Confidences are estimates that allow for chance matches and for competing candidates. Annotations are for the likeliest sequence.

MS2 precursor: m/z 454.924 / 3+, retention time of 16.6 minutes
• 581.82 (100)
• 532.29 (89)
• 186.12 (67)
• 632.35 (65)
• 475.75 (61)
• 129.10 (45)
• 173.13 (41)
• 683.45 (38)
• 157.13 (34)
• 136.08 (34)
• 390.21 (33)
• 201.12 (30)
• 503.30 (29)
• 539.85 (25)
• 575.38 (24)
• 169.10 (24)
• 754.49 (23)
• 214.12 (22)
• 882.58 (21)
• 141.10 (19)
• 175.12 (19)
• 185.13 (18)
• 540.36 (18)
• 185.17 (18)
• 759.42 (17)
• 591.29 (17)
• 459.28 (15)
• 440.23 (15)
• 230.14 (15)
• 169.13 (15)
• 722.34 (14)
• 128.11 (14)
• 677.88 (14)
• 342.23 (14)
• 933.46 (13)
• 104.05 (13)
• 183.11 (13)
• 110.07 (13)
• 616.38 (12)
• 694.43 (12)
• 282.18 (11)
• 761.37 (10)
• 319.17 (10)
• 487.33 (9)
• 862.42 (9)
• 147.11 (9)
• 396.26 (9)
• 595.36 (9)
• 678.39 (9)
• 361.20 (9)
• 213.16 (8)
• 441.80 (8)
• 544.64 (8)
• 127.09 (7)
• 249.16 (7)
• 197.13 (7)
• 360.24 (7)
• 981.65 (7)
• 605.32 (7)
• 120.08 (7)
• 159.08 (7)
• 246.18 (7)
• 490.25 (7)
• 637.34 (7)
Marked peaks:
* 120.08 = immonium F
* 173.13 = a2
* 175.12 = y1
* 183.11 = b2-H2O
* 201.12 = b2
* 230.14 = y3(2+)
* 282.18 = b3-H2O
* 440.23 = y7(2+)
* 459.28 = y3
* 475.75 = y8(2+)
* 532.29 = y9(2+)
* 581.82 = y10(2+)
* 632.35 = y11(2+)
* 761.37 = y6-NH3
* 862.42 = y7-NH3
* 933.46 = y8-NH3
Candidate: VTVIATGFDQRR (high, 99%)
Molecular formula: C59H99N19O18
Intensity explained: 39%
Source protein: Cell division protein FtsZ (ftsZ, A0A8S0WHS3)
Precursor neutral mass: 1361.750 Da
Order taken from the database: T6-D9, Q10-R11
Probably mixed in: NVAPVKAPVLQVK, charge 3, m/z 454.96; its peaks: y1 147.11, b2 214.12, y2 246.18, y4 487.33, y6 683.45, y7 754.49, y8 882.58, y9 981.65

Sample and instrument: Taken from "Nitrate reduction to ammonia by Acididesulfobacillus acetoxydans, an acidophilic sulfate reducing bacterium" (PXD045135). In terms of species, the sample is from Acididesulfobacillus acetoxydans. Conditions of this sample: strain: DSM 29876; material: cells; medium: anoxic basal medium with glycerol and yeast extract; time: mid-exponential phase; treatment: nitrate as electron acceptor (20 mM nitrate). Proteolysis: trypsin. Instrument and fragmentation method: Orbitrap Exploris 480, HCD.